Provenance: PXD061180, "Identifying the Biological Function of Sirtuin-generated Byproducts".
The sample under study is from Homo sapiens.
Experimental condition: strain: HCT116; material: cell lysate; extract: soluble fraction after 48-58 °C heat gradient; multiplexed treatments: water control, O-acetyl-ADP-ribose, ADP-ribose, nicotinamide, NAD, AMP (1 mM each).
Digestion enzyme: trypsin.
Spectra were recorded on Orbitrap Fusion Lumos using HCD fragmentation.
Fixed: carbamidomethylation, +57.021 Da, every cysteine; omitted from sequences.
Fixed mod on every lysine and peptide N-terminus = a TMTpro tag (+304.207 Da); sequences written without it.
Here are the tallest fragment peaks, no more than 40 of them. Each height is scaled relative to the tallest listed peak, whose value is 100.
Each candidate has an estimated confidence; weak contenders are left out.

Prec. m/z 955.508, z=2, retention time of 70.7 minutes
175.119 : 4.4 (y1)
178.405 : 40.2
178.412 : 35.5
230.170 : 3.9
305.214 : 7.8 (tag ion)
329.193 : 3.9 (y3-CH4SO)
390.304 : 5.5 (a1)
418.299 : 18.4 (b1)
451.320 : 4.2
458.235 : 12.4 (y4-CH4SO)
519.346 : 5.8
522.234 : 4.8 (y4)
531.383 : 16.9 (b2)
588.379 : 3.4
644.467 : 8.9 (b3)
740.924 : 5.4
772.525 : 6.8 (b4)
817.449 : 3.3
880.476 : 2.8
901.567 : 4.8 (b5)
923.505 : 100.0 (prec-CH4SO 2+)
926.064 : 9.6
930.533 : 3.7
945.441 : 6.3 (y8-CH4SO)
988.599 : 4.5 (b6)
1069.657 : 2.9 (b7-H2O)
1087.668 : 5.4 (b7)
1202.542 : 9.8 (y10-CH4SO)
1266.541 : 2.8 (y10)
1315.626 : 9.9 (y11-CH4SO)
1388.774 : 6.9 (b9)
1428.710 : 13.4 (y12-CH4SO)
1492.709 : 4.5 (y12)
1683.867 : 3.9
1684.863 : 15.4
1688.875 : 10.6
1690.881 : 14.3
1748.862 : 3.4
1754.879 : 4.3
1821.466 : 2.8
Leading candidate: LLIQESVWDEAM(+15.99)R (almost certain)
Theoretical neutral mass: 1908.9940 Da | Explained intensity: 60% | From protein: Aldehyde dehydrogenase family 16 member A1 (ALDH16A1, Q8IZ83) | Position in protein: 309-321 | Taxon: Homo sapiens